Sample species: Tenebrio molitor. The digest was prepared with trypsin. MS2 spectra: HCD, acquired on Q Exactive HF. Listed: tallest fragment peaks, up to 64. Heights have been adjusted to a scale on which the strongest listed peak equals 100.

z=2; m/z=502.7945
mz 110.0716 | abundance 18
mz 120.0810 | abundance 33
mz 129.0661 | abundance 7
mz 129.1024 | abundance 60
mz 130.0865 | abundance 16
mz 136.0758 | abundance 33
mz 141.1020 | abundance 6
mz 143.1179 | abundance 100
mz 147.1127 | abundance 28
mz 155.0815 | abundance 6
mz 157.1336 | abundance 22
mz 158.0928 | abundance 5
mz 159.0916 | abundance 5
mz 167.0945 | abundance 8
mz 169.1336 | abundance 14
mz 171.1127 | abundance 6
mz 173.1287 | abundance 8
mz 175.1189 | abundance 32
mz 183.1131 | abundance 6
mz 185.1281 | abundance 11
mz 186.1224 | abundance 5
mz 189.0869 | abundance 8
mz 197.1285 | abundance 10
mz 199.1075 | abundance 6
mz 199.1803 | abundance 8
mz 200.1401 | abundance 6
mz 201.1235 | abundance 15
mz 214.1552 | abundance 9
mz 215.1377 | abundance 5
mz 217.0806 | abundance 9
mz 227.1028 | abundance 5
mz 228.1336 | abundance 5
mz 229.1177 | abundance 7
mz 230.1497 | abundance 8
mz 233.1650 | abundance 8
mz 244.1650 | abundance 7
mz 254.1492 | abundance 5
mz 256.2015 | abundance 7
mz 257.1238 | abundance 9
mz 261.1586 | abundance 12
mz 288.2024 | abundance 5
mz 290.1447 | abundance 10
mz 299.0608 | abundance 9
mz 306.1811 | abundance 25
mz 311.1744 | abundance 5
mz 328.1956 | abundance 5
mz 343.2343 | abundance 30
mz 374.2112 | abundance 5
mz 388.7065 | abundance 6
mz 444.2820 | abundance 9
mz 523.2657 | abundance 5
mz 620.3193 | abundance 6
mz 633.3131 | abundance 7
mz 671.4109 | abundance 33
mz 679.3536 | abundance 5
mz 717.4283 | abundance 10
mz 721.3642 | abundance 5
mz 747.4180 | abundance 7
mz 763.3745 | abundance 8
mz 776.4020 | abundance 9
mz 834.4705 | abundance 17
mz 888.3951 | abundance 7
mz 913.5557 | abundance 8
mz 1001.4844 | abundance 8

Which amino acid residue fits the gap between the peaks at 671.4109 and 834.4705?
gap=163.0596; residue=tyrosine (Y); residue mass=163.0633

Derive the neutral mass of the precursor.
1003.574 Da, where the mass equals 2 times (m/z − 1.00728).

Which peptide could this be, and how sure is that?
* (+57.02)-LYGAVTPVK (highly likely, 90%)

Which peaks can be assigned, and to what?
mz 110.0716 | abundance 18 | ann unassigned
mz 120.0810 | abundance 33 | ann unassigned
mz 129.0661 | abundance 7 | ann unassigned
mz 129.1024 | abundance 60 | ann y1-H2O
mz 130.0865 | abundance 16 | ann y1-NH3
mz 136.0758 | abundance 33 | ann Y immonium
mz 141.1020 | abundance 6 | ann unassigned
mz 143.1179 | abundance 100 | ann a1
mz 147.1127 | abundance 28 | ann y1
mz 155.0815 | abundance 6 | ann unassigned
mz 157.1336 | abundance 22 | ann unassigned
mz 158.0928 | abundance 5 | ann unassigned
mz 159.0916 | abundance 5 | ann unassigned
mz 167.0945 | abundance 8 | ann unassigned
mz 169.1336 | abundance 14 | ann unassigned
mz 171.1127 | abundance 6 | ann b1
mz 173.1287 | abundance 8 | ann unassigned
mz 175.1189 | abundance 32 | ann unassigned
mz 183.1131 | abundance 6 | ann unassigned
mz 185.1281 | abundance 11 | ann unassigned
mz 186.1224 | abundance 5 | ann unassigned
mz 189.0869 | abundance 8 | ann unassigned
mz 197.1285 | abundance 10 | ann unassigned
mz 199.1075 | abundance 6 | ann unassigned
mz 199.1803 | abundance 8 | ann unassigned
mz 200.1401 | abundance 6 | ann unassigned
mz 201.1235 | abundance 15 | ann unassigned
mz 214.1552 | abundance 9 | ann unassigned
mz 215.1377 | abundance 5 | ann unassigned
mz 217.0806 | abundance 9 | ann unassigned
mz 227.1028 | abundance 5 | ann unassigned
mz 228.1336 | abundance 5 | ann int(GAV)
mz 229.1177 | abundance 7 | ann unassigned
mz 230.1497 | abundance 8 | ann unassigned
mz 233.1650 | abundance 8 | ann unassigned
mz 244.1650 | abundance 7 | ann unassigned
mz 254.1492 | abundance 5 | ann unassigned
mz 256.2015 | abundance 7 | ann unassigned
mz 257.1238 | abundance 9 | ann unassigned
mz 261.1586 | abundance 12 | ann unassigned
mz 288.2024 | abundance 5 | ann unassigned
mz 290.1447 | abundance 10 | ann unassigned
mz 299.0608 | abundance 9 | ann unassigned
mz 306.1811 | abundance 25 | ann a2
mz 311.1744 | abundance 5 | ann unassigned
mz 328.1956 | abundance 5 | ann unassigned
mz 343.2343 | abundance 30 | ann y3
mz 374.2112 | abundance 5 | ann unassigned
mz 388.7065 | abundance 6 | ann unassigned
mz 444.2820 | abundance 9 | ann y4
mz 523.2657 | abundance 5 | ann unassigned
mz 620.3193 | abundance 6 | ann unassigned
mz 633.3131 | abundance 7 | ann unassigned
mz 671.4109 | abundance 33 | ann y7
mz 679.3536 | abundance 5 | ann unassigned
mz 717.4283 | abundance 10 | ann unassigned
mz 721.3642 | abundance 5 | ann unassigned
mz 747.4180 | abundance 7 | ann unassigned
mz 763.3745 | abundance 8 | ann unassigned
mz 776.4020 | abundance 9 | ann unassigned
mz 834.4705 | abundance 17 | ann y8
mz 888.3951 | abundance 7 | ann unassigned
mz 913.5557 | abundance 8 | ann unassigned
mz 1001.4844 | abundance 8 | ann unassigned